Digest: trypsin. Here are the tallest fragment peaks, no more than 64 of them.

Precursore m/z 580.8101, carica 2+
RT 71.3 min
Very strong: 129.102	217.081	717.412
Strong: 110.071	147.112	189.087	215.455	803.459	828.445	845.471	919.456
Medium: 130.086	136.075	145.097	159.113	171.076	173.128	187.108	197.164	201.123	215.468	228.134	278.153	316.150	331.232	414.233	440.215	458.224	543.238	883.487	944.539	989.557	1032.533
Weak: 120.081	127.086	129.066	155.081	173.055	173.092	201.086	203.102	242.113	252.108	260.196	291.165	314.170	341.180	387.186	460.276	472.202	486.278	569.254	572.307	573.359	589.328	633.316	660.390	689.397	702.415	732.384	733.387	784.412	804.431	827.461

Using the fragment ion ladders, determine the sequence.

Precursor: m/z 580.8101; charge: 2+; neutral mass: 1159.606 Da.

Stepping through the y ions from the C-terminus, beginning from water plus a proton (19.018):
y1 147.112: +128.094 = K
y2 260.196: +113.084 = L/I
y3 331.232: +71.036 = A
y4 460.276: +129.044 = E
y5 573.359: +113.083 = L/I
y6 660.390: +87.031 = S
y7 717.412: +57.022 = G
y8 845.471: +128.059 = Q
y9 944.539: +99.068 = V
Subtract the last y ion from the whole peptide (MH+): 216.07 = a gap consistent with D + T, or E + S

b series, read from the N-terminus, starting from a proton (1.007):
b2 217.081: +216.074 = a gap consistent with D + T, or E + S
b3 316.150: +99.069 = V

What the steps support is {216.074}VQGSLEALK; they leave the rest open. Leu and Ile weigh the same, so both are written L.

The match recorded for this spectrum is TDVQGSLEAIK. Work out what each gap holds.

- TD: calculated 216.075, observed 216.074
Calculated mass 1159.608 Da; observed 1159.606 Da.

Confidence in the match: high, 99%
What each peak is:
129.10  y1-H2O
130.09  y1-NH3
147.11  y1
173.09  internal EA-CO
173.13  internal SL-CO
189.09  a2
201.09  internal EA
201.12  internal SL
217.08  b2
228.13  internal VQ
260.20  y2
314.17  internal LEA
316.15  b3
331.23  y3
387.19  internal GSLE
414.23  y8-H2O^2+
460.28  y4
573.36  y5
660.39  y6
717.41  y7
827.46  y8-H2O
828.45  y8-NH3
845.47  y8
944.54  y9